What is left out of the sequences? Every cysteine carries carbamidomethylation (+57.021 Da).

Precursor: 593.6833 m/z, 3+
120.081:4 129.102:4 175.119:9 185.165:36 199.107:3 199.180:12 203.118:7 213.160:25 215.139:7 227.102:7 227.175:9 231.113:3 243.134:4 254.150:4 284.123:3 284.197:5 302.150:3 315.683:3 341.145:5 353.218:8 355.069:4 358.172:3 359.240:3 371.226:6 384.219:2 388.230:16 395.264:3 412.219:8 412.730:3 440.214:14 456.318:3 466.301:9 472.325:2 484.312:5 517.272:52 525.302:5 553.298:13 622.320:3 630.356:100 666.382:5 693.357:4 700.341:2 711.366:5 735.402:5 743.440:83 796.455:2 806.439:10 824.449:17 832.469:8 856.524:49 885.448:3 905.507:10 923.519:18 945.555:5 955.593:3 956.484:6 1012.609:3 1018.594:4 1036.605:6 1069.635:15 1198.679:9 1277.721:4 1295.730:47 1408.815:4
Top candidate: LVASLPEGGVLLLENVR
ID confidence: 99%
Competing matches: none
PTMs: none | Calculated mass: 1778.0302 Da | Share of listed intensity explained: 86% | Bonds covered: 14 of 16 | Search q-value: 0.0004 | Observed mass: 1778.028 Da | Order not shown by the fragments: L1-V2, N15-V16
Peak identities:
120.081 4 ?
129.102 4 ?
175.119 9 y1
185.165 36 a2
199.107 3 int PE-28
199.180 12 int LL-28
203.118 7 ?
213.160 25 b2
215.139 7 int LE-28
227.102 7 int PE
227.175 9 int LL
231.113 3 ?
243.134 4 int LE
254.150 4 ?
284.123 3 int PEG
284.197 5 b3
302.150 3 ?
315.683 3 y5^2+
341.145 5 int PEGG
353.218 8 b4-18
355.069 4 ?
358.172 3 ?
359.240 3 ?
371.226 6 b4
384.219 2 ?
388.230 16 y3
395.264 3 ?
412.219 8 ?
412.730 3 ?
440.214 14 int PEGGV
456.318 3 a5
466.301 9 b5-18
472.325 2 ?
484.312 5 b5
517.272 52 y4
525.302 5 ?
553.298 13 int PEGGVL
622.320 3 ?
630.356 100 y5
666.382 5 ?
693.357 4 ?
700.341 2 ?
711.366 5 ?
735.402 5 ?
743.440 83 y6
796.455 2 a9
806.439 10 b9-18
824.449 17 b9
832.469 8 ?
856.524 49 y7
885.448 3 ?
905.507 10 b10-18
923.519 18 b10
945.555 5 ?
955.593 3 y8
956.484 6 ?
1012.609 3 y9
1018.594 4 b11-18
1036.605 6 b11
1069.635 15 y10
1198.679 9 y11
1277.721 4 y12-18
1295.730 47 y12
1408.815 4 y13

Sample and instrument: Material from Nicotiana benthamiana was analysed. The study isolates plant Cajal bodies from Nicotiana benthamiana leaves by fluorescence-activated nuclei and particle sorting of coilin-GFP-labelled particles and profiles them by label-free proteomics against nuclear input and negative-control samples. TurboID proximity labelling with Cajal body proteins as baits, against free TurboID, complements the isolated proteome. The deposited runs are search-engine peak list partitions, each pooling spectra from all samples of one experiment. Sample details: material: leaf nuclear fractions and isolated Cajal bodies; extract: fluorescence-activated sorted nuclei and particles, crosslink reversed; method: label-free, Orbitrap Exploris 480, top20 HCD; pooled peak list. The digesting enzyme was trypsin. Fragment peaks have been charge-reduced to 1+ wherever their charge could be determined.